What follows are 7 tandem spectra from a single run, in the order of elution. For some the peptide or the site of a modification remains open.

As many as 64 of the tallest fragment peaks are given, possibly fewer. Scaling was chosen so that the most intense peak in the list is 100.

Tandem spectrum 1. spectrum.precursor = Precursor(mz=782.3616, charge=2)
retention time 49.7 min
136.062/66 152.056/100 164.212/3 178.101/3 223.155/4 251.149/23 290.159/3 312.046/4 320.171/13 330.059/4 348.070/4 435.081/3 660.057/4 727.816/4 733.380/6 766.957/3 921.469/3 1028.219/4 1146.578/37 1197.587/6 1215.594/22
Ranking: {"LHS(ph)PGATSTAELGSR": "90%"}
Mods: phosphorylation on S3; Species: Homo sapiens; Residues whose order the peaks leave open: L1-H2, P4-A6, T7-S8, T9-R15
Fragment assignments: 733.380 -> y7; 921.469 -> y9; 1146.578 -> y12; 251.149 -> b2; 1215.594 -> y13-H3PO4; 320.171 -> b3-H3PO4; 223.155 -> a2

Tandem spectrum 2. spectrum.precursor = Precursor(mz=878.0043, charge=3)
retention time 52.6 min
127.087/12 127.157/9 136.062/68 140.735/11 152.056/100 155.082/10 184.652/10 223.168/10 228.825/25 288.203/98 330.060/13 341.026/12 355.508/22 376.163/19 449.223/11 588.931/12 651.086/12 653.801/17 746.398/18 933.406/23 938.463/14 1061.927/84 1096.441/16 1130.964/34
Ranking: {"GPTSS(ph)PC(cam)EEEGDEGEEDRTSDLR": "55%"}
Fragment assignments: 288.203 -> y2; 653.801 -> y11²⁺; 1061.927 -> y18²⁺; 155.082 -> b2; 1096.441 -> y19-H3PO4²⁺; 127.087 -> a2

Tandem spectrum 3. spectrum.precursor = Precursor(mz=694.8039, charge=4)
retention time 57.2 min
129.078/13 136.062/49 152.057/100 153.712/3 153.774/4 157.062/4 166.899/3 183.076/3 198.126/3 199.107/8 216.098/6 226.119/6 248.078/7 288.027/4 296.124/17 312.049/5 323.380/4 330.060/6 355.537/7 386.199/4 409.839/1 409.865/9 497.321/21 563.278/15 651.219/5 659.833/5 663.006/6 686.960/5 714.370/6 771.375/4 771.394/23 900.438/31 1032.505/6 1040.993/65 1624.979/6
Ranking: {"AGSSS(ph)PEPWARPSC(cam)TPQEGGC(cam)PRPK": "70%", "AGSS(ph)SPEPWARPSC(cam)TPQEGGC(cam)PRPK": "15%"}
The doubt is over which residue is modified.
Species: Homo sapiens
Fragment assignments under the best match: 497.321 -> y4; 714.370 -> y6; 771.394 -> y7; 386.199 -> y7²⁺; 900.438 -> y8; 563.278 -> y10²⁺; 1040.993 -> y18²⁺; 216.098 -> b3

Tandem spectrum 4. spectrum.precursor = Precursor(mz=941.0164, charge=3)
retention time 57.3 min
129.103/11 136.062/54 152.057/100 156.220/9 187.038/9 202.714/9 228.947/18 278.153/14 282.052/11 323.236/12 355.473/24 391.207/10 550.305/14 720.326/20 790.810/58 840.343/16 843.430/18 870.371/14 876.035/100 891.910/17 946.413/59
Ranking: {"RC(cam)QT(ph)AEADS(ph)ESDHEVPEPESEMK": "25%", "RC(cam)QTAEADS(ph)ES(ph)DHEVPEPESEMK": "20%", "RC(cam)QT(ph)AEADSES(ph)DHEVPEPESEMK": "15%"}
The doubt is over which residue is modified.
Fragment assignments under the best match: 278.153 -> y2; 720.326 -> y6; 946.413 -> y8; 129.103 -> y1-H2O

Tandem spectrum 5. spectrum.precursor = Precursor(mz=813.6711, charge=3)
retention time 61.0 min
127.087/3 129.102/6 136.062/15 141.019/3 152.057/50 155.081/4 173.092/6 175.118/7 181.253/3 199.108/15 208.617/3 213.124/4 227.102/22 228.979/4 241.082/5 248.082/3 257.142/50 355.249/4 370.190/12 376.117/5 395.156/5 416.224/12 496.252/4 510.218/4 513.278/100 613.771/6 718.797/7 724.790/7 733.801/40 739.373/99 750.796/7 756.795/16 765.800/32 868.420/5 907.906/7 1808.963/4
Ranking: {"EEGPPPPS(ph)PDGASSDAEPEPPSGR": "35%", "EEGPPPPSPDGASS(ph)DAEPEPPSGR": "30%", "EEGPPPPSPDGAS(ph)SDAEPEPPSGR": "25%"}
The doubt is over which residue is modified.
Species: Homo sapiens
Fragment assignments under the best match: 175.118 -> y1; 416.224 -> y4; 208.617 -> y4²⁺; 513.278 -> y5; 257.142 -> y5²⁺; 739.373 -> y7; 370.190 -> y7²⁺; 868.420 -> y8; 510.218 -> b5; 496.252 -> y5-NH3; 241.082 -> b2-H2O; 395.156 -> b4-H2O; 127.087 -> int. GP-CO; 155.081 -> int. GP; 199.108 -> int. EP-CO; 227.102 -> int. EP

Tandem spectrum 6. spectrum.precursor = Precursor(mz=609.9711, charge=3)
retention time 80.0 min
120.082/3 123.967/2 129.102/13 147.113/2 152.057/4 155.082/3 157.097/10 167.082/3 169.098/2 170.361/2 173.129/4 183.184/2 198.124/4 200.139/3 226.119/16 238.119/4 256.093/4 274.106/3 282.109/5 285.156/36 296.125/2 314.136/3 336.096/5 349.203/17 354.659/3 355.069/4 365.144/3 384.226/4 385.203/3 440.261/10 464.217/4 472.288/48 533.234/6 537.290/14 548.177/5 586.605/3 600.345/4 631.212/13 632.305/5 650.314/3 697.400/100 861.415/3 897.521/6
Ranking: {"GVQVPAS(ph)PDTVPQPSLR": "90%"}
Mods: phosphorylation on S7; Species: Homo sapiens; Residues whose order the peaks leave open: G1-V2, P5-D9, T10-V11, P14-R17
Fragment assignments: 472.288 -> y4; 600.345 -> y5; 697.400 -> y6; 349.203 -> y6²⁺; 897.521 -> y8; 157.097 -> b2; 285.156 -> b3; 384.226 -> b4; 440.261 -> y8-H2O²⁺; 129.102 -> a2; 169.098 -> int. PA; 198.124 -> int. PQ-CO; 226.119 -> int. PQ; 296.125 -> int. PDT-H2O; 314.136 -> int. PDT; 336.096 -> int. PAS(ph); 548.177 -> int. PAS(ph)PD

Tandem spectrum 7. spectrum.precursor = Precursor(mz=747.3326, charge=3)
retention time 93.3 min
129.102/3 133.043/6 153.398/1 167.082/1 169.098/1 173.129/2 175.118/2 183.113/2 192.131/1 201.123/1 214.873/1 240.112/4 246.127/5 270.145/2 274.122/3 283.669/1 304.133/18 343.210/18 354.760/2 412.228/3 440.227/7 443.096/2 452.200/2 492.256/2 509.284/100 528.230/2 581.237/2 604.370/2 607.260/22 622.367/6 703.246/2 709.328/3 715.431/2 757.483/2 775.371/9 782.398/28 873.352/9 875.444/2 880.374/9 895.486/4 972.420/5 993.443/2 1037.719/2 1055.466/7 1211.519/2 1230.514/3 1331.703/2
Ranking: {"VDS(ph)PSHGLVTSSLC(cam)IPS(ph)PAR": "85%", "VDSPS(ph)HGLVTSSLC(cam)IPS(ph)PAR": "15%"}
The doubt is over which residue is modified.
Mods: phosphorylation on S3, carbamidomethylation on C14 and phosphorylation on S17; Species: Homo sapiens; Residues whose order the peaks leave open: V1-H6, G7-L8, T10-S12, C14-I15, P16-S17, P18-A19
Fragment assignments under the best match: 175.118 -> y1; 343.210 -> y3; 607.260 -> y5; 304.133 -> y5²⁺; 880.374 -> y7; 993.443 -> y8; 703.246 -> b6; 873.352 -> b8; 972.420 -> b9; 412.228 -> y4-H3PO4; 509.284 -> y5-H3PO4; 622.367 -> y6-H3PO4; 782.398 -> y7-H3PO4; 895.486 -> y8-H3PO4; 775.371 -> b8-H3PO4; 1055.466 -> b10-H2O; 528.230 -> b10-H2O²⁺; 169.098 -> int. PA; 173.129 -> int. VT-CO; 183.113 -> int. VT-H2O; 201.123 -> int. VT; 246.127 -> int. LC(cam)-CO; 274.122 -> int. LC(cam); 492.256 -> int. PSHGL; 133.043 -> immonium C(cam)

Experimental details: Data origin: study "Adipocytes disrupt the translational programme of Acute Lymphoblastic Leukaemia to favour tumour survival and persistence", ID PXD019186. Biological source: Homo sapiens. Protein cleavage by trypsin. Recorded on Q Exactive.